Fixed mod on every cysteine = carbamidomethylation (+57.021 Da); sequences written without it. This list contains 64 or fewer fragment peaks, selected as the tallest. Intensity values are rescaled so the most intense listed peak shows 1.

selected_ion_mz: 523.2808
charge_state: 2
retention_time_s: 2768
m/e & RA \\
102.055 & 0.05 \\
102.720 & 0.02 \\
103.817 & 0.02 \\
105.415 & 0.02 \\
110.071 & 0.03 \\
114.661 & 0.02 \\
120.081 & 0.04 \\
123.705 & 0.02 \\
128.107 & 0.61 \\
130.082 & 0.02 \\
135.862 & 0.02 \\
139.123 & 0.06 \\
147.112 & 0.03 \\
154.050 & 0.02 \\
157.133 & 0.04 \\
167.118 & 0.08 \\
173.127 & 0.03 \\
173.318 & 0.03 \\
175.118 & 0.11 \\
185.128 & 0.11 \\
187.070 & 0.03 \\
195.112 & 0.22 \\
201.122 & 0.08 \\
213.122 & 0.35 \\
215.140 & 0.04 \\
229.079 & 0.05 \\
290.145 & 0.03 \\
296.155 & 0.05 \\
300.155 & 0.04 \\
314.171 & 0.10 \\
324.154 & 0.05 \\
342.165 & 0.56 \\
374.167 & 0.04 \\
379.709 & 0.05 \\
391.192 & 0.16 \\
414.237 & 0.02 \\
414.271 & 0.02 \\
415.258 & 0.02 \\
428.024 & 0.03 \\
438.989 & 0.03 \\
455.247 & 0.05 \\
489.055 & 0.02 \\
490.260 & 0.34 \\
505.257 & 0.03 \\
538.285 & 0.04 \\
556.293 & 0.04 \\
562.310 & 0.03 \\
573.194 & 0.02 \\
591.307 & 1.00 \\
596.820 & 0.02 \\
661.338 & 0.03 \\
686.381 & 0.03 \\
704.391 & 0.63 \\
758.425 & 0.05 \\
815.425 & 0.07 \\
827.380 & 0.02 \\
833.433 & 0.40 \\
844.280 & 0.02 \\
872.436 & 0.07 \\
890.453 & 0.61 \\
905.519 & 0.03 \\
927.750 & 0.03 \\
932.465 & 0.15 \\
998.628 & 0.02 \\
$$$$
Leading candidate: [+42.0106]-LGELTVTDR - firm, 99%
PTMs: acetylation on the N-terminus; Mass error: +1.8 ppm; Protein: Tenascin-X (TNXB, P22105); Protein positions: 1065-1073
Fragment matches: 591.307 (y_5) | 704.391 (y_6) | 128.107 (a_1) | 890.453 (y_8) | 342.165 (b_3) | 833.433 (y_7) | 213.122 (b_2) | 490.260 (y_4) | 195.112 (b_2-H2O) | 391.192 (y_3) | 175.118 (y_1) | 185.128 (a_2) | 314.171 (a_3) | 201.122 (int TV) | 815.425 (y_7-H2O) | 872.436 (y_8-H2O) | 296.155 (y_5^2+) | 324.154 (b_3-H2O) | 102.055 (imm E) | 455.247 (b_4) | 215.140 (int LT) | 538.285 (b_5-H2O) | 556.293 (b_5) | 374.167 (y_3-NH3) | 300.155 (int GEL) | 686.381 (y_6-H2O) | 173.127 (int TV-CO) | 290.145 (y_2) | 187.070 (int GE)

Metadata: The sample was obtained from Homo sapiens. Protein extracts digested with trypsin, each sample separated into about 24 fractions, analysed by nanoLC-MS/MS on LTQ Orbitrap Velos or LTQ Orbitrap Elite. Digestion protease: trypsin. MS/MS fragmentation: HCD.